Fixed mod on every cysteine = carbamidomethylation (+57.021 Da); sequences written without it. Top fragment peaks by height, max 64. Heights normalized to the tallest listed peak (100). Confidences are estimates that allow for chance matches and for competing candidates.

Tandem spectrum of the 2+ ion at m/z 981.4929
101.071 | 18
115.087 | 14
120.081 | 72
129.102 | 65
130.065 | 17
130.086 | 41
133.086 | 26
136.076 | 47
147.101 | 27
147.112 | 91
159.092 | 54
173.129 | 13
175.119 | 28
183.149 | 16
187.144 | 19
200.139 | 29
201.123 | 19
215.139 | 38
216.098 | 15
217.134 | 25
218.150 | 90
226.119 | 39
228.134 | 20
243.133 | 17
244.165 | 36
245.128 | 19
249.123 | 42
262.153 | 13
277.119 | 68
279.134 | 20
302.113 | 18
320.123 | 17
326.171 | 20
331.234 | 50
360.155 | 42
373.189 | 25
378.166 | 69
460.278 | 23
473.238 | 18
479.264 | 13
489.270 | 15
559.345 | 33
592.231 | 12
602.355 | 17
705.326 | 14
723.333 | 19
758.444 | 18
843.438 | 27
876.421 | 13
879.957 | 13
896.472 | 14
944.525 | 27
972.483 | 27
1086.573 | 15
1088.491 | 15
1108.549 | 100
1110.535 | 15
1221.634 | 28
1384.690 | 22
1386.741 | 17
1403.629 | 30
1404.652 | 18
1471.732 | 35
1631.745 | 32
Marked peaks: 120.081 (imm. F); 129.102 (y1-H2O+); 130.086 (y1-NH3+); 136.076 (imm. Y); 147.112 (y1+); 187.144 (int TL-CO); 200.139 (y2-H2O+); 201.123 (y2-NH3+); 215.139 (int TL); 218.150 (y2+); 243.133 (int EL); 249.123 (a2+); 277.119 (b2+); 331.234 (y3+); 360.155 (b3-H2O+); 378.166 (b3+); 460.278 (y4+); 473.238 (b4-H2O+); 559.345 (y5+); 723.333 (b6-H2O+); 843.438 (y15++); 972.483 (precursor-H2O++); 1088.491 (b9+); 1108.549 (y10+); 1221.634 (y11+); 1384.690 (y12+); 1403.629 (b12+); 1471.732 (y13+); 1631.745 (b14+)
Peptide: FETLSYLPDLSDVELAK with a sodium ion in place of a proton (+21.982 Da); the site is not settled [high]

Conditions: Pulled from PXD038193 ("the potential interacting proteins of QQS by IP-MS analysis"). The sample is from Arabidopsis thaliana. Conditions of this sample: material: anthers; time: flower stage 12-15; genotype: QQS overexpression (35S:QQS-Flag); extract: anti-FLAG immunoprecipitation. The peptides come from proteins digested with trypsin. Data were collected with HCD fragmentation on LTQ.